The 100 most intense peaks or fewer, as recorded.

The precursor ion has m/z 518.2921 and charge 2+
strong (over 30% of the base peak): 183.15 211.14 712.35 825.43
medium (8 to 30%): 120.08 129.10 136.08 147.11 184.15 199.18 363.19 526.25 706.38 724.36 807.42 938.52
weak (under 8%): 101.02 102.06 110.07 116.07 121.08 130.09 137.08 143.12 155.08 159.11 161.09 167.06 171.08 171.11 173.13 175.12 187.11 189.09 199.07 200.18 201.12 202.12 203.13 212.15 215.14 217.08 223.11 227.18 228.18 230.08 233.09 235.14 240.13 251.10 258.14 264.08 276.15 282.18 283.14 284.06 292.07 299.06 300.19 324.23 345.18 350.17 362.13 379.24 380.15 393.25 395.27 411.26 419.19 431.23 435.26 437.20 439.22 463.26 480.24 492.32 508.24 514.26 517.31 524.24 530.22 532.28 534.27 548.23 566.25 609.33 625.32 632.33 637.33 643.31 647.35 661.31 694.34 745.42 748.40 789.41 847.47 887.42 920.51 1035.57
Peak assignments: imm. E = 102.06; y1-H2O = 129.10; y1-NH3 = 130.09; imm. Y = 136.08; imm. Y isotope = 137.08; y1 = 147.11; int SV-CO = 159.11; int IS-CO = 173.13; a2 = 183.15; a2 isotope = 184.15; int SV = 187.11; int SE-CO = 189.09; int SE-H2O = 199.07; int LI-CO = 199.18; int LI-CO isotope = 200.18; int IS = 201.12; b2 = 211.14; b2 isotope = 212.15; int SE = 217.08; int YS-CO = 223.11; int LI = 227.18; int LI isotope = 228.18; int YS-H2O = 233.09; int YS = 251.10; y2-H2O = 258.14; y2 = 276.15; int ISV-H2O = 282.18; int ISV = 300.19; b3 = 324.23; y3-H2O = 345.18; int SVY = 350.17; int YSE-H2O = 362.13; y3 = 363.19; int YSE = 380.15; b4-H2O = 393.25; b4 = 411.26; int SVYS = 437.20; int ISVY = 463.26; b5-H2O = 492.32; y4-H2O = 508.24; y4 = 526.25; y5 = 625.32; y6-H2O = 694.34; y6 = 712.35; y7-H2O = 807.42; y7 = 825.43; y8-H2O = 920.51; y8 = 938.52; parent = 1035.57
Proposed peptide: PLISVYSEK
Chance of being right: 0.90
Competing matches: IPLSRMYR (confidence 0.05)
PTMs: none
Calculated monoisotopic mass: 1034.5648 Da
Error: +4.7 ppm
Observed mass: 1034.570 Da
Residues whose order the peaks leave open: none

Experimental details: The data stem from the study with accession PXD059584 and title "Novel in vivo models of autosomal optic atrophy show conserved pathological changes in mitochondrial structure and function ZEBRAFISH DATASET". The sample derives from Danio rerio. Recorded for this sample: material: larval heads. Protein digestion was performed with trypsin. Spectra from Q Exactive. Fragment m/z values are singly charged equivalents where a charge could be assigned, and as recorded otherwise.